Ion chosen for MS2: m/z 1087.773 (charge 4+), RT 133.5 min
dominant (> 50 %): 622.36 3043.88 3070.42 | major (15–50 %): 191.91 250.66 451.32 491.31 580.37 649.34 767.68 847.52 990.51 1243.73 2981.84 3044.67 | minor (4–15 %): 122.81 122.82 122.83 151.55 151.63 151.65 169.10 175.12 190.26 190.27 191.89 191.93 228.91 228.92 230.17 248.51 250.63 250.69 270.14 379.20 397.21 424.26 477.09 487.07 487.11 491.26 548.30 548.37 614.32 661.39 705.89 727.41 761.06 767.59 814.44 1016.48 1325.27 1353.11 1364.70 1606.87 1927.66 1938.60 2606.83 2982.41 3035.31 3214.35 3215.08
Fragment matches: [(622.36, "y9^2"), (451.32, "y1"), (847.52, "y5"), (1243.73, "y9"), (649.34, "b10^2"), (580.37, "y2"), (397.21, "internal PPTT"), (548.30, "b8^2"), (814.44, "b5"), (705.89, "b11^2"), (424.26, "y5^2"), (1606.87, "b13-H2O"), (727.41, "b4"), (614.32, "b3"), (270.14, "internal TPA")]
ID: [TMTpro]-GHDLSPLASDILTNTSGSM[Oxidation]DEGDDY[Phospho]LPPTTPAVEK[TMTpro] [low, 40%] / [TMTpro]-GHDLSPLASDILTNTS[Phospho]GSM[Oxidation]DEGDDYLPPTTPAVEK[TMTpro] [very low, 15%] / [TMTpro]-GHDLSPLASDILTNTSGS[Phospho]M[Oxidation]DEGDDYLPPTTPAVEK[TMTpro] [very low, 15%] / [TMTpro]-GHDLSPLASDILTNT[Phospho]SGSM[Oxidation]DEGDDYLPPTTPAVEK[TMTpro] [very low, 10%]
Measured neutral mass: 4347.063 Da

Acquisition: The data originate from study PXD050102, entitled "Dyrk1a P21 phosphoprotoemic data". The analysed material came from Mus musculus. The study characterises knock-in mice carrying a human autism-linked Dyrk1a frameshift mutation (I48K) and tests whether early chronic lithium treatment rescues their phenotypes. Whole-brain phospho-proteomes were compared between wild-type and mutant mice, vehicle- or lithium-treated, at postnatal day 21. Only two fraction runs are deposited, so each run likely holds several conditions. The sample: material: whole brain; time: postnatal day 21; extract: phosphopeptide immunoaffinity enrichment. Digestion: trypsin. Which instrument and fragmentation? Orbitrap Fusion and HCD.